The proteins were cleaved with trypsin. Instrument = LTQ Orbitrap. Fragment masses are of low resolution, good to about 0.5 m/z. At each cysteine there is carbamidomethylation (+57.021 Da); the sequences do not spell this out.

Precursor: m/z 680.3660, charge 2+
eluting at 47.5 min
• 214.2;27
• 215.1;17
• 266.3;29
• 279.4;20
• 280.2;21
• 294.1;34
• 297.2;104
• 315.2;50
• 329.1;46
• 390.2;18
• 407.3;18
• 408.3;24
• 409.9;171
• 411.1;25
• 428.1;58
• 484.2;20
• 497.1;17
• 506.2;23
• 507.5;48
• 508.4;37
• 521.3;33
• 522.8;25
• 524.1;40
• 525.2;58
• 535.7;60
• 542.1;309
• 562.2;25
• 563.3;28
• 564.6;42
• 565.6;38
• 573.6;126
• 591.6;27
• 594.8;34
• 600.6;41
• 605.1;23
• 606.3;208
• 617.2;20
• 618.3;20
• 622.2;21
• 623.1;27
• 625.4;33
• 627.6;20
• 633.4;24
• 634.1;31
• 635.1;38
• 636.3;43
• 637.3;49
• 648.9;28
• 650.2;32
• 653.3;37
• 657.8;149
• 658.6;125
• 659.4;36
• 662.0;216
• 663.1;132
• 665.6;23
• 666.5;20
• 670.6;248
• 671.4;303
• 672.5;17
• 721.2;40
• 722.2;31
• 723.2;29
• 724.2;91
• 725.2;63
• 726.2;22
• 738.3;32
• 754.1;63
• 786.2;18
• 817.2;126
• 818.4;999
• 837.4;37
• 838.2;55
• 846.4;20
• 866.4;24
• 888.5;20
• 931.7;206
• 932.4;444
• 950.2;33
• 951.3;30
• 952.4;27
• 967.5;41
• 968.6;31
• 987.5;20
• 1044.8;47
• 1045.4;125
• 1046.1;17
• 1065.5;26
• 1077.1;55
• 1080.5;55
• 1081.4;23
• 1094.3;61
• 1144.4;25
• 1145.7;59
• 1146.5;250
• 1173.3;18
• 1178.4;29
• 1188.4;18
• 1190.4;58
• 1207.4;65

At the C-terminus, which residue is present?
That is lysine (K).

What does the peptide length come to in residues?
12 residues long.

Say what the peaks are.
* 266.3 = y2 +IK[+6.0201]
* 606.3 = y5 +PNE
* 721.2 = y6 +D
* 818.4 = y7 +P
* 932.4 = y8 +N
* 1045.4 = y9 +L
* 1146.5 = y10 +T
* 573.6 = y10²⁺
* 315.2 = b3 +NVT
* 428.1 = b4 +L
* 542.1 = b5 +N
* 1094.3 = b10
* 1207.4 = b11 +I
* 297.2 = b3-H2O
* 524.1 = b5-H2O
* 525.2 = b5-NH3
* 622.2 = b6-NH3
* 1190.4 = b11-NH3
* 409.9 = b4-H2O or y7²⁺
* 671.4 = precursor-H2O²⁺

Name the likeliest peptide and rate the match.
{"NVTLNPDPNEIK[+6.0201]": 0.99}

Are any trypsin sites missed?
No site was missed.

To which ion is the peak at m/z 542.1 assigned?
m/z 542.1 is due to b5, that is, the first 5 residues (NVTLN), charge 1+.